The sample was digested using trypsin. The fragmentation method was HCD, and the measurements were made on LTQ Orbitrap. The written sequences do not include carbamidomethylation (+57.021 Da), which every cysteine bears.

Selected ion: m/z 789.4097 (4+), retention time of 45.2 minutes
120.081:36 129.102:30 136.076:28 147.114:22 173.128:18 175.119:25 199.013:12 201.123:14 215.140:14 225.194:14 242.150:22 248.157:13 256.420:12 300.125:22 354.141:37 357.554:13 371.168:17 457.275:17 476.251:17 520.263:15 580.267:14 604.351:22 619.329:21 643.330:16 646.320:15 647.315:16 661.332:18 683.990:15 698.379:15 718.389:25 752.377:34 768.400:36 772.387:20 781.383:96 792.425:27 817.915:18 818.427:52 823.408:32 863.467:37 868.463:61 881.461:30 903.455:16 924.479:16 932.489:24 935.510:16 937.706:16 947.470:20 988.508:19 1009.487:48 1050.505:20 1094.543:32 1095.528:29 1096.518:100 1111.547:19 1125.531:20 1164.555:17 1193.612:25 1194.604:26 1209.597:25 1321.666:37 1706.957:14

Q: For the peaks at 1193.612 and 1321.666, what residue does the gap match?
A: The two peaks differ by 128.054; this matches glutamine (Q), residue mass 128.059.

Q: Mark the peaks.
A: 147.11 y1 +K, 248.16 y2 +T, 476.25 y4 +PM, 818.43 y7 +GER, 947.47 y8 +E, 1094.54 y9 +F, 1193.61 y10 +V, 1321.67 y11 +Q, 661.33 y11^2, 768.40 y13^2 +TI, 868.46 y15^2 +TV, 932.49 y16^2 +Q, 1009.49 y27^3, 457.28 b4, 604.35 b5 +F, 792.43 b7 +ST, 863.47 b8 +A, 646.32 b12^2, 129.10 y1-H2O, 371.17 internal NQQ, 120.08 imm F

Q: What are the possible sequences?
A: KSQIFSTAADNQQTVTIQVFEGERPMTK
ID confidence: 0.90
Lower-ranked matches: none in contention

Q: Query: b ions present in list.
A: b4, b5, b7, b8 and b12.

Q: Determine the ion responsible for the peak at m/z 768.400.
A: Peak at m/z 768.400, assigned y13^2: the last 13 residues (TIQVFEGERPMTK), charge 2+.

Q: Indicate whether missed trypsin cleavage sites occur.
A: 1, C-terminal to K1.